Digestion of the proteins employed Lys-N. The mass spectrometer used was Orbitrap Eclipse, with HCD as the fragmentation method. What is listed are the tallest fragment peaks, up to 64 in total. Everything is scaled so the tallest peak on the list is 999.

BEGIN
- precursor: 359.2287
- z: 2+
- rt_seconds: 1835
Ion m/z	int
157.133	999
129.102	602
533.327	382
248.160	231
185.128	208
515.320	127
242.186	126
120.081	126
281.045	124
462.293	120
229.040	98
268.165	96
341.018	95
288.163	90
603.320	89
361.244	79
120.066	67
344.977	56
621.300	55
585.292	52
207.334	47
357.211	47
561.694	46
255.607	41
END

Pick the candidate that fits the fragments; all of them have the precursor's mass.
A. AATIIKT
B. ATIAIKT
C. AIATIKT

Option C, AIATIKT. Looking at matched b and y ions, we get 4 for A, 4 for B and 7 for C.

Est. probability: 0.98
Interpreted peaks:
120.066: y1
248.160: y2
361.244: y3
462.293: y4
533.327: y5
185.128: b2
357.211: b4
515.320: y5-18
157.133: a2
242.186: internal-IK